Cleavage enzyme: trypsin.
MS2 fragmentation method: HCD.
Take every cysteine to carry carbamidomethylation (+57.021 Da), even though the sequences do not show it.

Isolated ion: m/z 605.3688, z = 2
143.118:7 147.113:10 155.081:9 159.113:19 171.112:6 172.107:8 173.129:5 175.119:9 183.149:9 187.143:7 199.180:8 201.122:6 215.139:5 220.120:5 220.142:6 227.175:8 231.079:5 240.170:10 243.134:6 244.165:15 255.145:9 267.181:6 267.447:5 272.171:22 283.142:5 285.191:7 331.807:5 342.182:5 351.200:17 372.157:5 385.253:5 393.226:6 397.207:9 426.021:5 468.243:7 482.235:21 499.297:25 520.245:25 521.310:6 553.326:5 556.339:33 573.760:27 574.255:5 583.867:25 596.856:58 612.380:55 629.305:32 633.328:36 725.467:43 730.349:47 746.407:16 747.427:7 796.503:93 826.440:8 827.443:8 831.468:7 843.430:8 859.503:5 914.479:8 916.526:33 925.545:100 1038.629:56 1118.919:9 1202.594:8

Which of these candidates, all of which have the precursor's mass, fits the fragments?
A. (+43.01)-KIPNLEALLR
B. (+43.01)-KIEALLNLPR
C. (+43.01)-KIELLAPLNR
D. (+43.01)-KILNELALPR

B, (+43.01)-KIEALLNLPR. Matched fragment ions of the b and y series: 5 for A, 11 for B, 7 for C and 7 for D.

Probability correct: 0.99
Peak annotations: b1 (172.11), y1 (175.12), int. LL-CO (199.18), int. IE-CO (215.14), int. LL (227.18), int. IE (243.13), y2-NH3 (255.15), b2-H2O (267.18), y2 (272.17), b2 (285.19), y3 (385.25), b3-NH3 (397.21), b4-NH3 (468.24), y4 (499.30), precursor-NH3²⁺ (596.86), y5 (612.38), y6 (725.47), y7 (796.50), y8 (925.55), y9 (1038.63)